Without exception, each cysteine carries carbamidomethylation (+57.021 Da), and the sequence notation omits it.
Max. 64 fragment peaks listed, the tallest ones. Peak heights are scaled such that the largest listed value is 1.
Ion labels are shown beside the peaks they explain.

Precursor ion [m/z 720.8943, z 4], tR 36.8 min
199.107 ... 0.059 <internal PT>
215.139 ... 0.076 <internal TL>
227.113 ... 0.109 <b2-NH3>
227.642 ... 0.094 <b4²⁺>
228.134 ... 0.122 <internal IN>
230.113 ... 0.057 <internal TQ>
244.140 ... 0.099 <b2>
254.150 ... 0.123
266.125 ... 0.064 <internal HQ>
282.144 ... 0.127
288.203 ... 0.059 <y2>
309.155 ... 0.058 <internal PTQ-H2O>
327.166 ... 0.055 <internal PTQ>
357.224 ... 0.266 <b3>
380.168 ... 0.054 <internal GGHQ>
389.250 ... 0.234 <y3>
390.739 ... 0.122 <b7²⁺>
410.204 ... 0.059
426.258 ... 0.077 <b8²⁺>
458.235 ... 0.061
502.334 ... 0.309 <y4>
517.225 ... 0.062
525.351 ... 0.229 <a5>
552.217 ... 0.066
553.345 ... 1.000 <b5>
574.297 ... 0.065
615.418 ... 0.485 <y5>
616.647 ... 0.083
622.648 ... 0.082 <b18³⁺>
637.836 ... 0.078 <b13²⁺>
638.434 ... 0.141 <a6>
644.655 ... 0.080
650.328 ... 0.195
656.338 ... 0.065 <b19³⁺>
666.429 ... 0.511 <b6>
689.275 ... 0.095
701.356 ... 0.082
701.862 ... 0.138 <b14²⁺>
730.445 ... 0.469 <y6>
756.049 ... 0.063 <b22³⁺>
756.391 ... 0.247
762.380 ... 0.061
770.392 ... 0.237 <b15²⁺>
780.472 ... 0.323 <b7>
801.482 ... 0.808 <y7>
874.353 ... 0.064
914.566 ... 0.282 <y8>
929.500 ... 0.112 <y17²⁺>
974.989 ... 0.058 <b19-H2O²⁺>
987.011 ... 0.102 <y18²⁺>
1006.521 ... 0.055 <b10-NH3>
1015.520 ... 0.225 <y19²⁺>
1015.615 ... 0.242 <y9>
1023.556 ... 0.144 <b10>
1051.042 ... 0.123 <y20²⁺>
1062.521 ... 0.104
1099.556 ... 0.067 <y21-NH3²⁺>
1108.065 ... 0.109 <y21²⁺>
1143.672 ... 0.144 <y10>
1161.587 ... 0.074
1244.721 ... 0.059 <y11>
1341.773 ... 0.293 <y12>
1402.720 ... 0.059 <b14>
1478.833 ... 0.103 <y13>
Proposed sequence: SRIPVINAGDGGHQHPTQTLADLLTIR
ID confidence: 0.99
Other contenders: none found
Mods: none
Molecular formula: C124H206N40O39
Monoisotopic mass: 2879.5366 Da
Mass error: +4.0 ppm
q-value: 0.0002
Taxon: Roseburia intestinalis
Neutral mass: 2879.548 Da

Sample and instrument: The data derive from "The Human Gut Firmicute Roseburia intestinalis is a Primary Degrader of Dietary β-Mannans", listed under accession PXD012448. This one is from Roseburia intestinalis L1-82. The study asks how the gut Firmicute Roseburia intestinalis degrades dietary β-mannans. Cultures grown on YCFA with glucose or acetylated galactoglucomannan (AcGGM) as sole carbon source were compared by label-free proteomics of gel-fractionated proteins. Sample conditions: strain: L1-82; genome: PRJNA30005; medium: YCFA with 0.5% acetylated galactoglucomannan; time: mid-exponential phase. The enzyme used for digestion was trypsin. Peptides were fragmented with HCD and the spectra were recorded on Q Exactive.